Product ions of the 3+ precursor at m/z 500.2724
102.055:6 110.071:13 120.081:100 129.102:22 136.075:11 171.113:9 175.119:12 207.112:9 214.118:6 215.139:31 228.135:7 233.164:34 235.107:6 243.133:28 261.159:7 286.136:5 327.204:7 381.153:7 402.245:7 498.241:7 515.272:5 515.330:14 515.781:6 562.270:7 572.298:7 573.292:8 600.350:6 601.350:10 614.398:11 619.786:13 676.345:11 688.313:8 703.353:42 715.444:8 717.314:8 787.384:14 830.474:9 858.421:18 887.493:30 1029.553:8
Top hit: LEINPTKPMATQR [fairly confident]
Modifications: none
Molecular formula: C64H111N19O20S
Theoretical neutral mass: 1497.7973 Da
Error: -1.3 ppm
Share of listed intensity explained: 25%
Bonds covered: 5 of 12
Assigned peaks:
immonium E: 102.055
y1: 175.119
a2: 215.139
b2: 243.133
PTK internal: 327.204
y9++: 515.272
y10++: 572.298
y6: 703.353
y9: 1029.553
Another precursor seems to contribute: IGDTVIVQR (2+, m/z 500.79): b2 171.113, y3 402.245, y4 515.330, y5 614.398, y6 715.444, y7 830.474, y8 887.493

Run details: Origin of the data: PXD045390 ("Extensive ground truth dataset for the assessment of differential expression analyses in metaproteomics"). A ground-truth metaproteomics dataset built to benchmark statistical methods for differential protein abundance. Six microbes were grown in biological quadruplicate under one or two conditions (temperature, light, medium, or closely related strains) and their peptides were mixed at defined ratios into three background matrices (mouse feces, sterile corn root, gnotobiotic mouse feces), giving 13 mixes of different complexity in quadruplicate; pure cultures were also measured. Enzyme used for proteolysis: trypsin. Run on Orbitrap Exploris 480, fragmented with HCD.